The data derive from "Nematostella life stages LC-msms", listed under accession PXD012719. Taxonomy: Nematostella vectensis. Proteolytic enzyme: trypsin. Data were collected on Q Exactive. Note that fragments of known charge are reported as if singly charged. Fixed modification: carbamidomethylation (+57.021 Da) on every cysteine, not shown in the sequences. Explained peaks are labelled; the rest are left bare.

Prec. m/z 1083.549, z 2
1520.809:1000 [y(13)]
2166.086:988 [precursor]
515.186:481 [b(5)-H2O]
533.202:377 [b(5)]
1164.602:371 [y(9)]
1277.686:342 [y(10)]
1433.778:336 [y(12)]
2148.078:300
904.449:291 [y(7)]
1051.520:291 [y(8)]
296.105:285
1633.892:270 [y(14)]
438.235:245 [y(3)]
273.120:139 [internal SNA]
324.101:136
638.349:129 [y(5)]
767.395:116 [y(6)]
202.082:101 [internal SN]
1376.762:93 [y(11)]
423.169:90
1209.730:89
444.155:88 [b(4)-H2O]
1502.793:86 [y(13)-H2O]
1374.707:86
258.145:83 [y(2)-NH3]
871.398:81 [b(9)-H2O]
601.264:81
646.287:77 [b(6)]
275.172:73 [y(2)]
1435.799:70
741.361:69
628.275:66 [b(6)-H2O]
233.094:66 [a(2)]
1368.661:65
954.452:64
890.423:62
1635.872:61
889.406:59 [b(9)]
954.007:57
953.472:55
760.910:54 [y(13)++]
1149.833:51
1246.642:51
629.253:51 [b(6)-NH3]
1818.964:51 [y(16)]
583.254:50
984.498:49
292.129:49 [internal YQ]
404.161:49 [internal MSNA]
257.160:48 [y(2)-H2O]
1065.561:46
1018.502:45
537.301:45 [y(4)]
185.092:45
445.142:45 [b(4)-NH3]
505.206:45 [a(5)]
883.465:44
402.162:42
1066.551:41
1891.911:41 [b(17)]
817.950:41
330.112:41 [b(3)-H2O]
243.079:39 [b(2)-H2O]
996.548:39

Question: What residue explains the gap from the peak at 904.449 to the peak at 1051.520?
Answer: The match is phenylalanine (F): gap 147.071, residue mass 147.068.

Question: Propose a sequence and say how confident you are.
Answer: EMSNAISGVILFHETVYQK
Confidence in the match: firm
Not ruled out: n/a

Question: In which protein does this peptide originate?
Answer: Fructose-bisphosphate aldolase (NEMVEDRAFT_v1g244812, A7SF13), residues 66 to 84.

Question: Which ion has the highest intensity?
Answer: You are looking at y(13) at m/z 1520.809, which corresponds to the last 13 residues (SGVILFHETVYQK), charge 1+.

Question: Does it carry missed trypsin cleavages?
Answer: Zero missed sites.